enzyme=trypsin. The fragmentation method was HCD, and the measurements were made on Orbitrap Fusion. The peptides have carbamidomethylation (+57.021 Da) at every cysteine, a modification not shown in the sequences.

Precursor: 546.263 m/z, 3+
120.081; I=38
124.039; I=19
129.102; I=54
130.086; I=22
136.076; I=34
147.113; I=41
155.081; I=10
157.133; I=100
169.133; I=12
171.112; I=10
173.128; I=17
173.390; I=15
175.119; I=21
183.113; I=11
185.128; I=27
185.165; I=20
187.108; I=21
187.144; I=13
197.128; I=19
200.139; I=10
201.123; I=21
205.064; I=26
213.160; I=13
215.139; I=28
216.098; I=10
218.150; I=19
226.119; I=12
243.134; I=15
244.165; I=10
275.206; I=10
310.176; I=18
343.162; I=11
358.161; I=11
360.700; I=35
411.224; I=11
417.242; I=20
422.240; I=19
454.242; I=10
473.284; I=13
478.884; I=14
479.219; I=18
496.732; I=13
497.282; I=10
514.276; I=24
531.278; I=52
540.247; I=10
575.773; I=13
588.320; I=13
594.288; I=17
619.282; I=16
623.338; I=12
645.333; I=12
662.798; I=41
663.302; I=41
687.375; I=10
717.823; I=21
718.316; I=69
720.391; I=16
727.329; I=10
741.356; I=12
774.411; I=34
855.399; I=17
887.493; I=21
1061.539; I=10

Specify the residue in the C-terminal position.
K = lysine.

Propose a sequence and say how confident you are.
ALQSGTSHNFGDGFAK, 0.99

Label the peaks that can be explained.
a2+ 157.133
y14-NH3++ 718.316
y1-H2O+ 129.102
y13++ iso1 663.302
y1+ 147.113
y13++ 662.798
immonium F 120.081
b2+ 185.128
y1-NH3+ 130.086
y2-NH3+ 201.123
y14-H2O++ 717.823
y4+ 422.240
y2+ 218.150
y8+ 855.399
y6+ 594.288
y12++ 619.282
y9++ 496.732
y7+ 741.356
y3++ 183.113
y2-H2O+ 200.139
y10++ 540.247

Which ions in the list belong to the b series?
b2.

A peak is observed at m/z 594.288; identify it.
m/z 594.288 is y6+: the last 6 residues (GDGFAK), charge 1+.

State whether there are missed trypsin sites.
It has none.

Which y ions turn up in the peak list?
y1, y2, y3, y4, y6, y7, y8, y9, y10, y12 and y13.